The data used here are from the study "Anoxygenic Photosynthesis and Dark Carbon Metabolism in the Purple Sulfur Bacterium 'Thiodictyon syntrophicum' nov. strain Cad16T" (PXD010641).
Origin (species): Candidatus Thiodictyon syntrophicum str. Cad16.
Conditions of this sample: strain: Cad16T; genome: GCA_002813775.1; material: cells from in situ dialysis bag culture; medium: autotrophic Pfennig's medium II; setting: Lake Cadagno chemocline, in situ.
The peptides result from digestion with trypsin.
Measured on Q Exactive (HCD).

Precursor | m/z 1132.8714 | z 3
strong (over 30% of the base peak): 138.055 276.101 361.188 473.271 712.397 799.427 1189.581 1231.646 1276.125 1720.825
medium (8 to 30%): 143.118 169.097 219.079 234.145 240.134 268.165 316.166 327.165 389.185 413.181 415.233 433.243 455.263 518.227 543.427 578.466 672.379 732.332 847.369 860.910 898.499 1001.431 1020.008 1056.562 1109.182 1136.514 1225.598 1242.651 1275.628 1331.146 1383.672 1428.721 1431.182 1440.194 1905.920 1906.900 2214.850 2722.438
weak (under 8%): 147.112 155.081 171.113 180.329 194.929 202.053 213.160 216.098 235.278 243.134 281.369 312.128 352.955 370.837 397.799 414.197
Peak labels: 147.112 y1, 234.145 y2, 473.271 y5, 712.397 y8, 799.427 y9, 898.499 y10, 1056.562 y12, 1242.651 y13, 1428.721 y14, 1189.581 y22 2+, 1275.628 y24 2+, 1440.194 y28 2+, 1109.182 y32 3+, 219.079 b2, 276.101 b3, 389.185 b4, 518.227 b5, 847.369 b9, 455.263 y5-H2O, 1331.146 y25-NH3 2+, 1431.182 y28-H2O 2+, 155.081 b2-CH4SO, 1001.431 b11-H2O, 361.188 a4, 143.118 GL-CO internal, 169.097 AP internal, 171.113 GL internal, 216.098 SQ internal, 240.134 PAA internal, 243.134 LE internal, 327.165 SPAA internal, 413.181 PWE internal
Sequences that fit:
1. AM[Oxidation]GLEGGSQTAPWESALEHWWSAVSPAAPAASK (0.90)
Modifications: oxidation on M2
Molecular formula: C151H222N40O48S
Monoisotopic mass: 3395.5881 Da
Precursor error: +1.3 ppm
Intensity explained: 64%
Bond coverage: 16 of 32
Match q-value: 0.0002
Protein match: Poly(3-hydroxyalkanoate) polymerase subunit PhaE (THSYN_06905, A0A2K8UGH2)
Neutral mass: 3395.592 Da
Residues whose order the peaks leave open: G6-Q9, T10-A11, P12-H19, S22-A23, P26-A28, P29-A31